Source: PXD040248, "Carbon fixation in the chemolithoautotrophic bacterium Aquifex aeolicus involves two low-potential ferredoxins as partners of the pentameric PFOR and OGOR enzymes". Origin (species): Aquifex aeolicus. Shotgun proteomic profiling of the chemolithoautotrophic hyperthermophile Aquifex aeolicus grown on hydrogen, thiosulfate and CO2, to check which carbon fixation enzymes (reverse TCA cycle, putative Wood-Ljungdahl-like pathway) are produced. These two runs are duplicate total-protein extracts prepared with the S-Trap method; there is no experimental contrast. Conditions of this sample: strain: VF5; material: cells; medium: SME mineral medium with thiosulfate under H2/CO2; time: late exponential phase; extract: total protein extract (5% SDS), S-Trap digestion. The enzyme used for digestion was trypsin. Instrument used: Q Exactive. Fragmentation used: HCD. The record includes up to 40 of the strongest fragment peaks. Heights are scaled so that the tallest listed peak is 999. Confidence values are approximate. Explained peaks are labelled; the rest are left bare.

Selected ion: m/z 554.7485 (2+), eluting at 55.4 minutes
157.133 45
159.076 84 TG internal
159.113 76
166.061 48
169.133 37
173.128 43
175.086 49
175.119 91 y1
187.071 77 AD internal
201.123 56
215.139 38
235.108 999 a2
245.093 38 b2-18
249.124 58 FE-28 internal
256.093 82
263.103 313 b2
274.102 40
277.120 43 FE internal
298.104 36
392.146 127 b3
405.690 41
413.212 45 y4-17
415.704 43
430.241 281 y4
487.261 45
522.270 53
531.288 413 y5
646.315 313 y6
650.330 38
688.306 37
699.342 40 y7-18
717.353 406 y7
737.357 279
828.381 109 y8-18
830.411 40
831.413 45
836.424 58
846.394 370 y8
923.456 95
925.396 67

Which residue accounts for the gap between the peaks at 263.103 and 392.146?
Here the gap is 129.043, a match for glutamate (E) with its residue mass of 129.043.

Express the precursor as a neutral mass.
1107.482 Da, calculated as (m/z − 1.00728) × 2.

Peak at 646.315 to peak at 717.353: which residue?
The gap amounts to 71.038; the matching residue is alanine (A) at residue mass 71.037.

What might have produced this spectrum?
DFEADTPTGR
Estimated probability: 0.99

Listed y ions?
y1, y4, y5, y6, y7 and y8.

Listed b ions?
b2 and b3.

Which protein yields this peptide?
Transketolase (tkt, O67642), residues 417 to 426.